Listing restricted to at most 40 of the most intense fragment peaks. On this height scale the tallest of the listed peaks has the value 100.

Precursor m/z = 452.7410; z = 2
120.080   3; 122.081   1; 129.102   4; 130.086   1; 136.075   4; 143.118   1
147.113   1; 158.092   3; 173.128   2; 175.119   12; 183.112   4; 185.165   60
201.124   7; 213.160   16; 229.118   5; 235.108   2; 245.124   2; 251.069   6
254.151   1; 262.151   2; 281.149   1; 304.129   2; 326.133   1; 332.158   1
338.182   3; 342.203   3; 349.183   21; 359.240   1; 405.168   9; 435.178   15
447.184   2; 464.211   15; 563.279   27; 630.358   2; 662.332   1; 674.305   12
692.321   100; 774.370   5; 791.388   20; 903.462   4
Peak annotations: 175.119 (y1 +R), 262.151 (y2 +S), 349.183 (y3 +S), 464.211 (y4 +D), 563.279 (y5 +V), 692.321 (y6 +E), 791.388 (y7 +V), 213.160 (b2 +LV), 342.203 (b3 +E), 158.092 (y1-NH3), 245.124 (y2-NH3), 332.158 (y3-NH3), 447.184 (y4-NH3), 674.305 (y6-H2O), 774.370 (y7-NH3), 185.165 (a2), 201.124 (int(VE-CO)), 229.118 (int(VE))
Leading candidate: LVEVDSSR
P(correct): 0.99
Formula: C37H65N11O15
Calculated mass: 903.4662 Da
Error: +1.4 ppm
Explained intensity: 81%
Bond coverage: 7 of 7
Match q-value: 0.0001
Taxon: Homo sapiens

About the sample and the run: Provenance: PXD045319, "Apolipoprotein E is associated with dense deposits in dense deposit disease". The biological source of the sample is Homo sapiens. Conditions of this sample: material: laser-microdissected glomeruli (FFPE kidney biopsy). Protein cleavage by trypsin.